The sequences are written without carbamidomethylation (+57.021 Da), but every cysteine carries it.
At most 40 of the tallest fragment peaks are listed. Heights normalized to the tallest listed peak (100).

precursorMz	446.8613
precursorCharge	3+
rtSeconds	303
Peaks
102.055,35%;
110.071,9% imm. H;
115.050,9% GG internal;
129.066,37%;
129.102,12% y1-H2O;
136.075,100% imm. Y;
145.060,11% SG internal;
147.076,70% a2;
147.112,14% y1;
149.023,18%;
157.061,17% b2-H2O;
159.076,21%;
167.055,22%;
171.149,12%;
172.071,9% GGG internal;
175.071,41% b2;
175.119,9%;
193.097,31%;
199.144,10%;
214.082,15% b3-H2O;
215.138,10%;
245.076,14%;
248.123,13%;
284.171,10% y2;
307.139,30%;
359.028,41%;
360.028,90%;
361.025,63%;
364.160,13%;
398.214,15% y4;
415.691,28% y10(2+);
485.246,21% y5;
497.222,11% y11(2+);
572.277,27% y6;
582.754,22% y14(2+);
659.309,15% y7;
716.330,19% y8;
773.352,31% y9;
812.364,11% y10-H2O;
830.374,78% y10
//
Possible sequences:
#1 SSGGGYGGGSSSGGHK: 99%
Mods: none
Elemental formula: C52H79N19O23
Theoretical neutral mass: 1337.5596 Da
Species: Homo sapiens
Neutral mass: 1337.562 Da
Stretches of unproven order: none

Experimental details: The specimen is from Homo sapiens. The data were collected using HCD fragmentation.